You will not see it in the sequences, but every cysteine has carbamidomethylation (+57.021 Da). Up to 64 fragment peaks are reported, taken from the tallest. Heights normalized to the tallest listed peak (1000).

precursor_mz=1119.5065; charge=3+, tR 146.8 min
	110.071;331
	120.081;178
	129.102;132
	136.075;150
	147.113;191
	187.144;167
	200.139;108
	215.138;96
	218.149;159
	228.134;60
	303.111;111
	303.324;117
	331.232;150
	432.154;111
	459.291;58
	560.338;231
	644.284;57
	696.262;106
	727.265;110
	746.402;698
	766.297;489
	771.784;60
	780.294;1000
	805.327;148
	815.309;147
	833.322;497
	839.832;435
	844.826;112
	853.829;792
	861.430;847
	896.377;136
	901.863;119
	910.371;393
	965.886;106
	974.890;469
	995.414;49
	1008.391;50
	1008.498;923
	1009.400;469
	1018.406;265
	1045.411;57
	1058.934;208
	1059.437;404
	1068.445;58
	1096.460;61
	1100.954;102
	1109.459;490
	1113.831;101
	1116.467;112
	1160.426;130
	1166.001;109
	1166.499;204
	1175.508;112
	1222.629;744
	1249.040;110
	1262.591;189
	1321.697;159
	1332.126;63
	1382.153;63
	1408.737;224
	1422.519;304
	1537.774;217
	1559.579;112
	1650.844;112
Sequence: MGNEYTHPDDFDHFIESVTLFN[+0.9840]GETQLAK
Est. probability: 0.99
Bond coverage: 20 of 28
Precursor neutral mass: 3355.498 Da
Order not fixed by the main ion series: M1-N3, Y5-T6, P8-D10, F11-D12, T19-L20, G23-E24
Fragment assignments: 110.071: immonium H, 120.081: immonium F, 129.102: y1-H2O, 136.075: immonium Y, 147.113: y1, 187.144: internal-TL-CO, 200.139: y2-H2O, 215.138: internal-TL, 218.149: y2, 303.111: b3, 331.232: y3, 432.154: b4, 459.291: y4, 560.338: y5, 696.262: b6, 727.265: internal-PDDFDH, 746.402: y7, 771.784: b13-NH3^2+, 780.294: b13^2+, 805.327: a7, 815.309: b7-H2O, 833.322: b7, 844.826: b14-H2O^2+, 853.829: b14^2+, 861.430: y8, 901.863: b15-NH3^2+, 910.371: b15^2+, 965.886: b16-H2O^2+, 974.890: b16^2+, 1008.498: y9, 1009.400: b17-H2O^2+, 1018.406: b17^2+, 1058.934: b18-H2O^2+, 1059.437: b18-H2O^2+ iso1, 1109.459: b19-H2O^2+, 1113.831: p-NH3^3+, 1160.426: b10, 1166.001: b20-H2O^2+, 1166.499: b20-NH3^2+, 1222.629: y11, 1262.591: y22^2+, 1321.697: y12, 1408.737: y13, 1422.519: b12, 1537.774: y14, 1559.579: b13, 1650.844: y15

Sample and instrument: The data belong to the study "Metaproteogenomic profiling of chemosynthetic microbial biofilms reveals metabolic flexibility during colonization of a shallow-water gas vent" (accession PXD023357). Sample conditions: organism: microbial mat metagenome (Epsilon- and Gammaproteobacteria); material: filamentous microbial biofilm; setting: shallow-water marine gas vent, about 3 m depth; extract: total protein, Laemmli buffer and urea, in-gel trypsin digest; method: label-free nanoLC-MS/MS, C18, Q Exactive HF, data-dependent acquisition. The proteins had been digested by trypsin.